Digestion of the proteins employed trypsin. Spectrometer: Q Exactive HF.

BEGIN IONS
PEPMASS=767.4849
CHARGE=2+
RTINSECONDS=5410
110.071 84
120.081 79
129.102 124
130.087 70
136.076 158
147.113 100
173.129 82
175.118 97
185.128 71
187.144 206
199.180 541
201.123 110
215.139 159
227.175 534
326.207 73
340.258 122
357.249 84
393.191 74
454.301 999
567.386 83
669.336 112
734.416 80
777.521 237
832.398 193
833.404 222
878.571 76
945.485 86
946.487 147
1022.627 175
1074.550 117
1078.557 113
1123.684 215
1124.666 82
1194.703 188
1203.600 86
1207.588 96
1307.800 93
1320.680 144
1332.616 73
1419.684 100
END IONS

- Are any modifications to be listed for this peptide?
  No modification to report.

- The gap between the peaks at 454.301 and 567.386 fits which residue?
  That is a gap of 113.085, so it matches leucine or isoleucine (L/I) (residue mass 113.084).

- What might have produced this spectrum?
  LILATGSTPILPPIK
Estimated confidence: 99%

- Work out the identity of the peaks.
  147.113 y1, 357.249 y3, 454.301 y4, 567.386 y5, 777.521 y7, 878.571 y8, 1022.627 y10, 1123.684 y11, 1194.703 y12, 1307.800 y13, 227.175 b2, 340.258 b3, 129.102 y1-H2O, 130.087 y1-NH3, 199.180 a2, 185.128 int. LA
Probably co-isolated: ISEEQLYYLMSR (2+), giving 175.118 y1, 201.123 b2, 393.191 y3, 669.336 y5, 832.398 y6, 945.485 y7